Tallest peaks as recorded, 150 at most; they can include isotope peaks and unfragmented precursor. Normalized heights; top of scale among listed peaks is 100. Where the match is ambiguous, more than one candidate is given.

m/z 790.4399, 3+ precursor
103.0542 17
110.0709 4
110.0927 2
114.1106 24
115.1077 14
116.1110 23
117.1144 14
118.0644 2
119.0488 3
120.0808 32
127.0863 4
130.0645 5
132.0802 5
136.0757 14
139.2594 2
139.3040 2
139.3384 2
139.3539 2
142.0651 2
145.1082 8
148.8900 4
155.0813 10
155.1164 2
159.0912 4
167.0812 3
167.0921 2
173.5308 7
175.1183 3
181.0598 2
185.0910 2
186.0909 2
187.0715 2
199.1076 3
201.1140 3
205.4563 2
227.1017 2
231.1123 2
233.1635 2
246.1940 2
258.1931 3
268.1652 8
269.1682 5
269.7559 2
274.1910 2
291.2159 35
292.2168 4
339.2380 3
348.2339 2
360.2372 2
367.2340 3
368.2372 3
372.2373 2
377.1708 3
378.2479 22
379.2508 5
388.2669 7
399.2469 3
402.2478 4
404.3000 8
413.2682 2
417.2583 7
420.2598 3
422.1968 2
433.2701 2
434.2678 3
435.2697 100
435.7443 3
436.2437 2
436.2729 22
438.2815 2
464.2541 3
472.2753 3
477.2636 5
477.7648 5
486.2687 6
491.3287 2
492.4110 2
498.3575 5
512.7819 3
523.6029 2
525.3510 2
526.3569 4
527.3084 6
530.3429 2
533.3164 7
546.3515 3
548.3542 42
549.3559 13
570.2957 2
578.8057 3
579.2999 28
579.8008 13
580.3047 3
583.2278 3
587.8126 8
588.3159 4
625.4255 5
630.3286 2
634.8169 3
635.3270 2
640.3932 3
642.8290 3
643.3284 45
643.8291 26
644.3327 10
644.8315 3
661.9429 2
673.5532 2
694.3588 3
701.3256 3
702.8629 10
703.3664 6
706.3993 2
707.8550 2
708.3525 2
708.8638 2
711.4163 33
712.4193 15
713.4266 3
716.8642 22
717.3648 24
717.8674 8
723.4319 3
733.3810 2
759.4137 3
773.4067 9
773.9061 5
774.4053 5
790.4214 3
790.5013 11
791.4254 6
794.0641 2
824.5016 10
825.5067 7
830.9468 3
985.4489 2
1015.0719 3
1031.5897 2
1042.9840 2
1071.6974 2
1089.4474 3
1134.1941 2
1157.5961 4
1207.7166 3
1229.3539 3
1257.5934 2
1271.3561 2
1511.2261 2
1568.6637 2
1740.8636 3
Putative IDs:
1) [+144.1021]-RPELTETADQFILYLGSK[+144.1021] | 0.99
Elemental formula: C102[13C]6H173N25[15N]2O32; Monoisotopic mass: 2368.2882 Da; Intensity explained: 68%; Cleavages seen: 13 of 17; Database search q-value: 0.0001; Source protein: Laminin subunit alpha-4 (LAMA4, Q16363); Protein positions: 871-888; Protein's organism: Homo sapiens
Marked peaks:
m/z 114.1106: reporter ion
m/z 115.1077: reporter ion
m/z 116.1110: reporter ion
m/z 117.1144: reporter ion
m/z 120.0808: imm(F)
m/z 136.0757: imm(Y)
m/z 145.1082: tag ion
m/z 187.0715: internal AD
m/z 199.1076: internal PE-CO
m/z 227.1017: internal PE
m/z 274.1910: y1-NH3
m/z 291.2159: y1
m/z 292.2168: y1 iso1
m/z 360.2372: y2-H2O
m/z 378.2479: y2
m/z 379.2508: y2 iso1
m/z 417.2583: y3-H2O
m/z 435.2697: y3
m/z 435.7443: b6²⁺
m/z 436.2437: b6²⁺ iso1
m/z 436.2729: y3 iso1
m/z 477.2636: b7-H2O²⁺
m/z 477.7648: b7-H2O²⁺ iso1
m/z 486.2687: b7²⁺
m/z 512.7819: b8-H2O²⁺
m/z 527.3084: b3
m/z 530.3429: y4-H2O
m/z 548.3542: y4
m/z 549.3559: y4 iso1
m/z 570.2957: b9-H2O²⁺
m/z 579.2999: b9²⁺
m/z 579.8008: b9²⁺ iso1
m/z 580.3047: b9²⁺ iso2
m/z 634.8169: b10-NH3²⁺
m/z 640.3932: b4
m/z 643.3284: b10²⁺
m/z 643.8291: b10²⁺ iso1
m/z 644.3327: b10²⁺ iso2
m/z 644.8315: b10²⁺ iso3
m/z 707.8550: b11-H2O²⁺
m/z 708.3525: b11-H2O²⁺ iso1
m/z 711.4163: y5
m/z 712.4193: y5 iso1
m/z 713.4266: y5 iso2
m/z 716.8642: b11²⁺
m/z 717.3648: b11²⁺ iso1
m/z 717.8674: b11²⁺ iso2
m/z 723.4319: b5-H2O
m/z 773.4067: b12²⁺
m/z 773.9061: b12²⁺ iso1
m/z 774.4053: b12²⁺ iso2
m/z 824.5016: y6
m/z 825.5067: y6 iso1
m/z 1157.5961: b9

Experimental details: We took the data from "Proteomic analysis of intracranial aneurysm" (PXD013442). The origin of the sample is Homo sapiens. Enzyme used for proteolysis: trypsin. The fragmentation method was HCD, and the measurements were made on LTQ Orbitrap.